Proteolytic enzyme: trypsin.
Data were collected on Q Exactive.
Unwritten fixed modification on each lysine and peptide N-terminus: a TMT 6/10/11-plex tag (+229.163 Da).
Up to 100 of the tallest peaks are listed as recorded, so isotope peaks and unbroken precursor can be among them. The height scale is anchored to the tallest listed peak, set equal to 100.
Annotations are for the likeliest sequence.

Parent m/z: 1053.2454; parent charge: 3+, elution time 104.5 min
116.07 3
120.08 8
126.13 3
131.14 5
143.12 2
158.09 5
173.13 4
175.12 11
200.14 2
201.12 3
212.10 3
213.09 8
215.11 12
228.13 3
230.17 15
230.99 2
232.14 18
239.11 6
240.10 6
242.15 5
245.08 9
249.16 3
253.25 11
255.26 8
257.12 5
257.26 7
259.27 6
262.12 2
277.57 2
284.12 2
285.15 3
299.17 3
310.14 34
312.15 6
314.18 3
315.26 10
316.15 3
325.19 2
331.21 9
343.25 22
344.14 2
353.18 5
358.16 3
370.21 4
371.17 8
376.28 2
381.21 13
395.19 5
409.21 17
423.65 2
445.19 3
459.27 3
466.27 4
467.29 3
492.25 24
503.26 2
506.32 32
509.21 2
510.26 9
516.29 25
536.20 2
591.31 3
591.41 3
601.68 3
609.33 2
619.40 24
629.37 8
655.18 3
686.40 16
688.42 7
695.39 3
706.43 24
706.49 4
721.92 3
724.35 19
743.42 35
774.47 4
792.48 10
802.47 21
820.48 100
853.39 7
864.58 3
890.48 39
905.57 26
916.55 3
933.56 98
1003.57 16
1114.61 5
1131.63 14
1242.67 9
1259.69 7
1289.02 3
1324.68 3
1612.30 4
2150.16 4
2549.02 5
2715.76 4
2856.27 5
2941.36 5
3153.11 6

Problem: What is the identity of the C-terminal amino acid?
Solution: It is arginine (R).

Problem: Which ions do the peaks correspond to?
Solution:
y1	175.12
y2	232.14
y3	331.21
y4	459.27
y5	516.29
y6	629.37
y7	686.40
y8	743.42
y9	890.48
y10	1003.57
y11	1131.63
y12	1259.69
b1	343.25
b2	506.32
b3	619.40
b4	706.43
b5	820.48
b6	933.56
y1-17	158.09
y2-17	215.11
y3-17	314.18
y11-17	1114.61
b4-18	688.42
b5-18	802.47
a1	315.26
a3	591.41
a5	792.48
a6	905.57
IS-28 internal	173.13
NL-28 internal	200.14
IS internal	201.12
PD internal	213.09
NL internal	228.13
LQ internal	242.15
DE internal	245.08
QQ internal	257.12
FGG internal	262.12
GQV internal	285.15
IGQ internal	299.17
PPD internal	310.14
PDV internal	312.15
DVT internal	316.15
NLP internal	325.19
VDE internal	344.14
DEL internal	358.16
LQQ internal	370.21
PPDV internal	409.21
TVDE internal	445.19
PPDVT internal	510.26
PPDVTV internal	609.33
immonium F	120.08
intact tag	230.17
reporter ion	126.13
reporter ion	131.14

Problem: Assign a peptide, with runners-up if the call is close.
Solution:
#1 IYISNLPPDVTVDELQQLFGGIGQVGR - very high